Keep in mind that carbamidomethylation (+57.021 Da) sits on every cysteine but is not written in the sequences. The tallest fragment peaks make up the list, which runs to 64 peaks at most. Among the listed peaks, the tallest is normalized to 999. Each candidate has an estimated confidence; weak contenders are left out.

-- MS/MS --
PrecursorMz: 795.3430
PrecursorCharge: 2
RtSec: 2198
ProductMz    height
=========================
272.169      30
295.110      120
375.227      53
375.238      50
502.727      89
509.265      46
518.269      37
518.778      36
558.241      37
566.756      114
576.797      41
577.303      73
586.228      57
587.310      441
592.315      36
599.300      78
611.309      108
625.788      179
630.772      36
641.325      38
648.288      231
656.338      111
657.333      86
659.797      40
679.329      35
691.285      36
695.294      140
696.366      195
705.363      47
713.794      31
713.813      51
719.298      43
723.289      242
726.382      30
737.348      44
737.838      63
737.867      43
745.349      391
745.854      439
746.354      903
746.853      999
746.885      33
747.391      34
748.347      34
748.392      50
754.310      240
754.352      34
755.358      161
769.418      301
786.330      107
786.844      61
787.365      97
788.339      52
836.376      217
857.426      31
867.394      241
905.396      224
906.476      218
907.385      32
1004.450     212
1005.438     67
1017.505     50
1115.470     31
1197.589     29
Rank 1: YMYQHIS[+79.9663]PDLSR - secure
Monoisotopic mass: 1588.6745 Da
Intensity explained: 66%
Bond coverage: 8 of 11
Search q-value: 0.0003
Protein match: Tandem C2 domains nuclear protein (TC2N, Q8N9U0)
Measured neutral mass: 1588.671 Da
Cleavage: one end was not made by the enzyme
Stretches of unproven order: P8-D9, L10-R12
Assignments: precursor-H3PO4++ M+1 746.853 | precursor-H3PO4++ 746.354 | y5+ 587.310 | y7-H3PO4+ 769.418 | b5+ 723.289 | y7+ 867.394 | y6+ 754.310 | y10++ 648.288 | b7-H3PO4+ 905.396 | y8-H3PO4+ 906.476 | b6+ 836.376 | y8+ 1004.450 | a5+ 695.294 | b2+ 295.110 | y9++ 566.756 | y6-H3PO4+ 656.338 | precursor-H2O++ 786.330 | y8++ 502.727 | y10-H3PO4++ 599.300 | precursor-NH3++ 786.844 | b4+ 586.228 | y11++ 713.813 | y3+ 375.238 | y9-NH3++ 558.241 | y9-NH3+ 1115.470 | y10-H3PO4+ 1197.589

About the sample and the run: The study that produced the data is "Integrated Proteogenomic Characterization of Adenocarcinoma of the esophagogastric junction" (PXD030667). Source organism: Homo sapiens. The proteins underwent trypsin digestion. Instrument used: autoflex.